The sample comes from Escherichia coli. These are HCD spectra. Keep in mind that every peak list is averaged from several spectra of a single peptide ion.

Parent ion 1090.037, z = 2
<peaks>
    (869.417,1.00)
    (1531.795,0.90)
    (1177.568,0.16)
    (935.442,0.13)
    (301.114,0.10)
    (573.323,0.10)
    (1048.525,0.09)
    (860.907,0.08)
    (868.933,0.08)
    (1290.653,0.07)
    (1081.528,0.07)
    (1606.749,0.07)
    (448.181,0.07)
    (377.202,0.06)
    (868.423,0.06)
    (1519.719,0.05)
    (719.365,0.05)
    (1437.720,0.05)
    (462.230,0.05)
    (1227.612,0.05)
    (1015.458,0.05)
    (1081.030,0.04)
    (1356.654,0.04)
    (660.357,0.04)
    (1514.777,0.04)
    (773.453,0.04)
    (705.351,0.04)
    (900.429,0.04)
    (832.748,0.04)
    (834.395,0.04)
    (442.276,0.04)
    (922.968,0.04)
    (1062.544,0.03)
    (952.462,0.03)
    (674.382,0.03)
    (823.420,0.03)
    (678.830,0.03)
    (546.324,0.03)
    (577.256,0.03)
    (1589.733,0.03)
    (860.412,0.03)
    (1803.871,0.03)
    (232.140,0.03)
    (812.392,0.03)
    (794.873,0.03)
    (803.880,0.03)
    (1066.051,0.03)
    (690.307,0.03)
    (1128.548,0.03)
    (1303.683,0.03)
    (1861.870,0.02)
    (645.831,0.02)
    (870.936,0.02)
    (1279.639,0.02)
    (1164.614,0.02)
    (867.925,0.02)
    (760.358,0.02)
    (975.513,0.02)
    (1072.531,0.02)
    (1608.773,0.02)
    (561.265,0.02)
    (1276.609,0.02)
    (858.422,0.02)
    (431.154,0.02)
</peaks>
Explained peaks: {"y5": 546.32, "y6 +Q": 674.38, "y7 +V": 773.45, "y9 +SD": 975.51, "y10 +S": 1062.54, "y12 +QL": 1303.68, "y14 +ID": 1531.80, "y14-NH3": 1514.78, "p-H2O++": 1081.03, "p-NH3++": 1081.53}
Interpretation: C[Carbamidomethyl]SSNAKIDQLSSDVQTLNAK (90%)
Modified residues: carbamidomethylation on C1 | Elemental formula: C88H151N27O35S | Calculated monoisotopic mass: 2178.0587 Da | Intensity explained: 27% | Cleavages seen: 7 of 19 | Protein match: Major outer membrane lipoprotein Lpp (lpp, P69776) | Position in protein: 21-40 | Residues whose order the peaks leave open: C1-K6, I7-D8, Q9-L10, S12-D13, T16-K20